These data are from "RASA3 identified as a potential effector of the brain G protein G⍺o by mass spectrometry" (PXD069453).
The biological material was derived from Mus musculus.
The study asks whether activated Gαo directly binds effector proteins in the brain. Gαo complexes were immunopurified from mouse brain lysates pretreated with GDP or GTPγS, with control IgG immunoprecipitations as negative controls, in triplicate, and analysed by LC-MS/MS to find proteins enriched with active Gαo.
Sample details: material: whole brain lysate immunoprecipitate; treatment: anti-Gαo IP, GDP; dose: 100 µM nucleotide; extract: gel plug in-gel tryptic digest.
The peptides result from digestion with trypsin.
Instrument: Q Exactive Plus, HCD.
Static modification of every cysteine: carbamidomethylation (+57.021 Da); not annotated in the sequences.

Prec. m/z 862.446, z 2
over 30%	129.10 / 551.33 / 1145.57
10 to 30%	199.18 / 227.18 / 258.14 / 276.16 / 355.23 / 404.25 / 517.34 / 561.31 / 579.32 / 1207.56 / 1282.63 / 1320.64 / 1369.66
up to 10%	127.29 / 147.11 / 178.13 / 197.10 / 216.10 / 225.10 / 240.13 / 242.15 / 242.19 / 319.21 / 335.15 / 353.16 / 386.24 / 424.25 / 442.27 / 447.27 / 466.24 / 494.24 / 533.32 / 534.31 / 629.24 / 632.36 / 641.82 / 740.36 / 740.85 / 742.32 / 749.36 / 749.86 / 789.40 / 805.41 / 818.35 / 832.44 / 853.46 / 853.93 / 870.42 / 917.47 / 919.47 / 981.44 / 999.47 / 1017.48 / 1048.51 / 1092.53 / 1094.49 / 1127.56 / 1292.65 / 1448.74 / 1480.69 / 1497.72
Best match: LIQSHPESAEDLKEK
Estimated probability: 0.99
Modifications: none
Molecular formula: C74H122N20O27
Calculated mass: 1722.8788 Da
Explained intensity: 85%
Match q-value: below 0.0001
Protein's organism: Mus musculus
Peaks accounted for: 129.10 -> y1-18; 147.11 -> y1; 197.10 -> int SH-28; 199.18 -> a2; 216.10 -> int QS; 225.10 -> int SH; 227.18 -> b2; 242.15 -> int IQ; 242.19 -> int LK; 258.14 -> y2-18; 276.16 -> y2; 335.15 -> int QSH-18; 353.16 -> int QSH; 355.23 -> b3; 386.24 -> y3-18; 404.25 -> y3; 424.25 -> b4-18; 442.27 -> b4; 466.24 -> int IQSH; 517.34 -> y4; 551.33 -> a5; 561.31 -> b5-18; 579.32 -> b5; 629.24 -> int PESAED; 632.36 -> y5; 641.82 -> y11(2+); 740.36 -> y13-18(2+); 740.85 -> y13-17(2+); 749.36 -> y13(2+); 749.86 -> y13(2+) 13C; 789.40 -> b14(2+); 832.44 -> y7; 853.93 -> parent-17(2+); 919.47 -> y8; 1048.51 -> y9; 1092.53 -> b10; 1127.56 -> y10-18; 1145.57 -> y10; 1207.56 -> b11; 1282.63 -> y11; 1292.65 -> a12; 1320.64 -> b12; 1369.66 -> y12; 1448.74 -> b13; 1480.69 -> y13-17; 1497.72 -> y13